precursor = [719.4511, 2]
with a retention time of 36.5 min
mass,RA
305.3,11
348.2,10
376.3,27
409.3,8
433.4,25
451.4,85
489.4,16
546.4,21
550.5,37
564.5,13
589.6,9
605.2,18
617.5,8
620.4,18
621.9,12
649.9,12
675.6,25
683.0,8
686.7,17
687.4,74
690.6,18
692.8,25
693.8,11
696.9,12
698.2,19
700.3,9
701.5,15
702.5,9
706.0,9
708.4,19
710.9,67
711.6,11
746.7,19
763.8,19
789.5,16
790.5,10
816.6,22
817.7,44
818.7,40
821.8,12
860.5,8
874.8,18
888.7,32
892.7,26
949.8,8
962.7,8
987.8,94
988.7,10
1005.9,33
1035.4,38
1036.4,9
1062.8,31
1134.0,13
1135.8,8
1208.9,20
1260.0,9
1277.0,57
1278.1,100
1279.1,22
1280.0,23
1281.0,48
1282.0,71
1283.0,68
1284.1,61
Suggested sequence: (tmtpro)-QIENVVK(tmtpro), 0.55; (tmtpro)-QLAEQIK(tmtpro), 0.40
Another sequence also explains some of the peaks.
Precursor neutral mass: 1436.888 Da
Peak annotations, taking the likeliest candidate: 433.4 = b1 | 451.4 = y1 | 546.4 = b2 | 550.5 = y2 | 675.6 = b3 | 710.9 = precursor-H2O++ | 746.7 = y4-NH3 | 789.5 = b4 | 790.5 = b4 M+1 | 888.7 = b5 | 892.7 = y5 | 987.8 = b6 | 1005.9 = y6

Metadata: The sample was sourced from Homo sapiens. Sample details: strain: Ramos; material: cells. Peptides were generated by digestion with trypsin. Fragmentation: CID. Fragment m/z values are accurate only to about 0.5.